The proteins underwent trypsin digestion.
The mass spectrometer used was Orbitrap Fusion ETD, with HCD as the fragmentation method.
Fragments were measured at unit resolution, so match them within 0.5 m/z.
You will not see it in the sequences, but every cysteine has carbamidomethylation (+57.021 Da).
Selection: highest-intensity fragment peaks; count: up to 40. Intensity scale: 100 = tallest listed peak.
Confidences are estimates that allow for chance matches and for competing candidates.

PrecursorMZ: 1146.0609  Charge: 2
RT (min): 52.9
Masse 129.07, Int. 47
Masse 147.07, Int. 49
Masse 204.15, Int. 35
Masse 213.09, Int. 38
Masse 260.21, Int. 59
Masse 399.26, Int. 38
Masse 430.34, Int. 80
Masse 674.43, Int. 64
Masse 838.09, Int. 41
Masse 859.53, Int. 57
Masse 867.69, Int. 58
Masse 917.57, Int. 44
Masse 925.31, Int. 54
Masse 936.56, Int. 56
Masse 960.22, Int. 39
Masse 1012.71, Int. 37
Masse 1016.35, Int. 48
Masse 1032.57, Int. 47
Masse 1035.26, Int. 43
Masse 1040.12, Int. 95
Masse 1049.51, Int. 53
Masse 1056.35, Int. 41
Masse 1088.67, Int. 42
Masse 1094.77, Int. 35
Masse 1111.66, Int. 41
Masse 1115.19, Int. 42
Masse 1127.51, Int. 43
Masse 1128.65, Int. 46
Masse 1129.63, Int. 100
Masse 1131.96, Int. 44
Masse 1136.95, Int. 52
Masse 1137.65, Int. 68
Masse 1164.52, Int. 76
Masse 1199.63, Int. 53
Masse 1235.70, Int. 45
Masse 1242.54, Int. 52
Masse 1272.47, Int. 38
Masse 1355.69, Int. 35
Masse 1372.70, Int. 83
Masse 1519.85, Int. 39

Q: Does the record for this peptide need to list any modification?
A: Nope.

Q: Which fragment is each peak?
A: {"y1-H2O": 129.07, "y1": 147.07, "b2": 213.09, "y2": 260.21, "y4": 430.34, "y6": 674.43, "y8": 936.56, "y18++": 1040.12, "y9": 1049.51, "b9": 1056.35, "b10": 1127.51, "parent-H2O++": 1136.95, "y10": 1164.52, "y11": 1235.70, "b11": 1242.54, "b12": 1355.69, "y12": 1372.70, "y13": 1519.85}

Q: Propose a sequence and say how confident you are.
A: IVNDDQSFHADLYVEDGLIK (prob. 0.99)